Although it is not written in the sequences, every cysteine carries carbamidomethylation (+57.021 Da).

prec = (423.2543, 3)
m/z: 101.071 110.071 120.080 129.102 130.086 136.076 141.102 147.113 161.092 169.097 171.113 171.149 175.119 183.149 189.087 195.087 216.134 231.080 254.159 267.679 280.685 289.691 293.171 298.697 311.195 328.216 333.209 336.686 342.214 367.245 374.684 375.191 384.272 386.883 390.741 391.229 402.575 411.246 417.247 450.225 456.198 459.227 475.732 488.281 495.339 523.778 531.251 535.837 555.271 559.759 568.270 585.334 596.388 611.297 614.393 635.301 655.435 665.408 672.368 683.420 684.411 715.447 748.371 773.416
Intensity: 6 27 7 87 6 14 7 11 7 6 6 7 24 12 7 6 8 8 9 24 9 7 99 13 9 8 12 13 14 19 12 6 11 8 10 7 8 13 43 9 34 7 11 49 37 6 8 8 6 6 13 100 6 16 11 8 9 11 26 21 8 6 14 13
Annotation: 175.119 (y1), 417.247 (y3), 488.281 (y4), 585.334 (y5), 293.171 (y5^2+), 672.368 (y6), 336.686 (y6^2+), 773.416 (y7), 254.159 (b2), 367.245 (b3), 495.339 (b4), 596.388 (b5), 298.697 (b5^2+), 683.420 (b6), 342.214 (b6^2+), 390.741 (b7^2+), 289.691 (b5-H2O^2+), 665.408 (b6-H2O), 333.209 (b6-H2O^2+), 141.102 (int(PA-CO)), 161.092 (int(TS-CO)), 169.097 (int(PA)), 189.087 (int(TS))
Top candidate: RPLKTSPALER [99%]
Mods: none; Elemental formula: C55H98N18O16; Mass error: +0.2 ppm; Bond coverage: 8 of 10; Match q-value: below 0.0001; Source protein: Histidine ammonia-lyase (hutH, A0A3E4I6D2); Location: 452-462; Organism: Bacteroides intestinalis; Observed mass: 1266.741 Da; Residues the ladder does not order: R1-P2, L9-E10

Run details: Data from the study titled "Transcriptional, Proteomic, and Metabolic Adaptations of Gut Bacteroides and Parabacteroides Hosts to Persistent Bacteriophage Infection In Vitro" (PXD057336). Proteolytic enzyme: trypsin. Fragmentation: HCD; instrument: Orbitrap Exploris 480.